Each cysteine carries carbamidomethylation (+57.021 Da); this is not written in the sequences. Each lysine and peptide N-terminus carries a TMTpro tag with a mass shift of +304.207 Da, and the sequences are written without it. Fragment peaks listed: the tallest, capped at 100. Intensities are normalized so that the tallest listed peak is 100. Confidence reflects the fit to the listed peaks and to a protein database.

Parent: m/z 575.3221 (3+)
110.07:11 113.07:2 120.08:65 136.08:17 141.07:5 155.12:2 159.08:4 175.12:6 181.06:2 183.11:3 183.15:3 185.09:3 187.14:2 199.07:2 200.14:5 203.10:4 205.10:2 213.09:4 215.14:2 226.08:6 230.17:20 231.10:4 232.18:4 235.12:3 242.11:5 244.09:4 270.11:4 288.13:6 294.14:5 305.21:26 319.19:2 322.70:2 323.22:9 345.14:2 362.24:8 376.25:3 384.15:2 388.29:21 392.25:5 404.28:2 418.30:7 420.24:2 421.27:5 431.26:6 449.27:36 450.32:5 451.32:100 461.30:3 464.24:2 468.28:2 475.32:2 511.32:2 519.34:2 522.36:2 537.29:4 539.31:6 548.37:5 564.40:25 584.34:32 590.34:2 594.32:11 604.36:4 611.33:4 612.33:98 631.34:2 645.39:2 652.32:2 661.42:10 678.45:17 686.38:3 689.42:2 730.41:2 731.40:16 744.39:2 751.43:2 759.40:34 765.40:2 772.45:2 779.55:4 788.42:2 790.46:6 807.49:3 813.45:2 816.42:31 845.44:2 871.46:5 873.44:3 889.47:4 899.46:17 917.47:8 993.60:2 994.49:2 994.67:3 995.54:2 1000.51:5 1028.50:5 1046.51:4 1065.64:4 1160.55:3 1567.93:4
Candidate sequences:
1. GSYFGTENLK: high, 99%
Modified residues: only the fixed ones
Theoretical neutral mass: 1722.9438 Da
Mass error: +0.4 ppm
Intensity explained: 72%
Cleavages seen: 9 of 9
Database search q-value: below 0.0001
From protein: Nuclear RNA export factor 1 (Nxf1, Q99JX7)
Residues: 374-383
Species: Mus musculus
Residues whose order the peaks leave open: none
Ions assigned: {"451.32": "y1", "564.40": "y2", "678.45": "y3", "807.49": "y4", "362.24": "b1", "449.27": "b2", "612.33": "b3", "759.40": "b4", "816.42": "b5", "917.47": "b6", "1046.51": "b7", "1160.55": "b8", "661.42": "y3-NH3", "790.46": "y4-NH3", "431.26": "b2-H2O", "594.32": "b3-H2O", "899.46": "b6-H2O", "1028.50": "b7-H2O", "421.27": "a2", "584.34": "a3", "731.40": "a4", "788.42": "a5", "889.47": "a6", "141.07": "int(GT-H2O)", "159.08": "int(GT)", "203.10": "int(TE-CO)", "205.10": "int(FG)", "213.09": "int(TE-H2O)", "226.08": "int(EN-H2O)", "231.10": "int(TE)", "244.09": "int(EN)", "345.14": "int(TEN)", "120.08": "immonium F", "136.08": "immonium Y", "305.21": "intact tag"}

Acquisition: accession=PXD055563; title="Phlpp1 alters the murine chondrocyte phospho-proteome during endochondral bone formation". Sample: Mus musculus. Recorded for this sample: material: chondrocytes; extract: total protein (unenriched); fraction: 09. Proteins were proteolysed with trypsin. The experiment used Orbitrap Fusion Lumos as its mass spectrometer.